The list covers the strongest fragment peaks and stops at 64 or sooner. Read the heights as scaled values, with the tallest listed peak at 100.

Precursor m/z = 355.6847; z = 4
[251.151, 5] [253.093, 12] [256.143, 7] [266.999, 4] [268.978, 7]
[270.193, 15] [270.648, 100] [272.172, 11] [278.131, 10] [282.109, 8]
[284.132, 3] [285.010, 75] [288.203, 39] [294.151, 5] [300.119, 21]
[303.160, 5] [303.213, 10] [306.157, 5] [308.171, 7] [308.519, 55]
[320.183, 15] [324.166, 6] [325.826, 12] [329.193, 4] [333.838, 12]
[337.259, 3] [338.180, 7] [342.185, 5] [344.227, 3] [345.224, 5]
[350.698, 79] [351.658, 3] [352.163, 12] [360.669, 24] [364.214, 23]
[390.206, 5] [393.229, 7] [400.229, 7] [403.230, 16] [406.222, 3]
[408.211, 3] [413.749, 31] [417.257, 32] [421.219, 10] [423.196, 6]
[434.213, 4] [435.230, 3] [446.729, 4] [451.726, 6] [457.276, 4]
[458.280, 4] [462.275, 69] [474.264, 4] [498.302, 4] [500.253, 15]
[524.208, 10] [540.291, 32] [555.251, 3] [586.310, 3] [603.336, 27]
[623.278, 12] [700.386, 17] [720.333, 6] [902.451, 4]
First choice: PVSHPSDPWNKR, 0.99
Modifications: none
Chemical formula: C63H94N20O18
Calculated mass: 1418.7055 Da
Share of listed intensity explained: 31%
Bonds covered: 7 of 11
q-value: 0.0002
Protein: NADH-quinone oxidoreductase subunit I (nuoI, Q1D8T0)
Protein positions: 180-191
Species: Myxococcus xanthus
Explained peaks:
m/z 303.213: y2
m/z 417.257: y3
m/z 603.336: y4
m/z 700.386: y5
m/z 350.698: y5^2+
m/z 408.211: y6^2+
m/z 902.451: y7
m/z 451.726: y7^2+
m/z 500.253: y8^2+
m/z 333.838: y8^3+
m/z 421.219: b4
m/z 720.333: b7
m/z 360.669: b7^2+
m/z 400.229: y3-NH3
m/z 586.310: y4-NH3
m/z 342.185: y5-NH3^2+
m/z 294.151: b6-H2O^2+
m/z 282.109: int PSD-H2O
m/z 300.119: int PSD
m/z 306.157: int VSH-H2O
m/z 324.166: int VSH

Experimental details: This sample is of Myxococcus xanthus DK 1622 origin. Experimental condition: strain: DK1622 background; material: cells. The protease here was trypsin. The instrument was Orbitrap Exploris 480, and the fragmentation method was HCD.